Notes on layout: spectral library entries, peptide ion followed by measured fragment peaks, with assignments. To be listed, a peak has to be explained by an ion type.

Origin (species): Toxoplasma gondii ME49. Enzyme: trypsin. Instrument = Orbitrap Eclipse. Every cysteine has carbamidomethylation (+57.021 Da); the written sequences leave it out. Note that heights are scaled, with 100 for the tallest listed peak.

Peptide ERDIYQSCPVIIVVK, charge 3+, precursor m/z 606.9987
    129.102 [8] y1-H2O
    133.043 [22] imm C(cam)
    136.075 [41] imm Y
    147.113 [12] y1
    169.134 [16] internal PV-CO
    197.128 [13] internal PV
    246.183 [10] y2
    310.213 [27] internal PVI
    326.245 [11] internal VII
    345.250 [8] y3
    384.274 [27] y7++
    401.177 [9] b3
    423.297 [33] internal PVII
    437.707 [10] b7-H2O++
    458.332 [13] y4
    496.252 [7] b4-H2O
    514.264 [37] b4
    522.367 [24] internal PVIIV
    571.420 [21] y5
    649.332 [11] a5
    659.316 [7] b5-H2O
    670.491 [14] y6
    677.327 [61] b5
    767.541 [100] y7
    805.387 [37] b6
    864.420 [7] a7
    874.409 [33] b7-H2O
    875.401 [10] b7-NH3
    892.421 [22] b7
    927.566 [13] y8
    1014.601 [11] y9
    1024.451 [10] a8
    1052.452 [14] b8
Probability: 99%

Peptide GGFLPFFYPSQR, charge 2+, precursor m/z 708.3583
    120.080 [30] imm F
    136.075 [4] imm Y
    175.118 [2] y1
    217.133 [8] internal PF-CO
    234.124 [2] a3
    245.128 [9] internal PF
    262.118 [22] b3
    392.197 [6] internal PFF
    470.234 [4] y4-NH3
    487.262 [15] y4
    521.262 [8] y8++
    650.327 [13] y5
    797.394 [22] y6
    944.464 [13] y7
    1024.481 [3] y8-NH3
    1041.515 [100] y8
    1154.604 [2] y9
Probability: 99%

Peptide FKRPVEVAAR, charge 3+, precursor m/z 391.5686
    84.080 [11] imm K-NH3
    120.081 [100] imm F
    157.108 [8] y1-H2O
    158.092 [13] y1-NH3
    175.119 [35] y1
    229.129 [7] y2-NH3
    246.156 [13] y2
    285.204 [7] internal KR
    300.167 [5] y3-NH3
    317.194 [40] y3
    416.263 [32] y4
    449.268 [38] y8++
    504.307 [13] y9-H2O++
    504.802 [9] y9-NH3++
    513.316 [74] y9++
    545.306 [21] y5
    600.403 [7] a5
    611.373 [9] b5-NH3
    628.395 [5] b5
    644.374 [7] y6
    741.427 [31] y7
    757.438 [25] b6
Probability: 99%

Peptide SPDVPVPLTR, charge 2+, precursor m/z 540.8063
    86.096 [13] imm L/I
    157.097 [6] a2
    169.133 [2] internal VP-CO
    175.118 [4] y1
    185.091 [5] b2
    197.127 [4] internal VP
    213.087 [7] internal PD
    259.139 [1] y2-NH3
    282.109 [4] b3-H2O
    300.119 [38] b3
    312.154 [4] internal PDV
    371.192 [15] a4
    389.250 [2] y3
    399.189 [7] b4
    469.274 [3] y4-NH3
    486.304 [9] y4
    682.425 [100] y6
    781.497 [8] y7
    896.520 [9] y8
Probability: 99%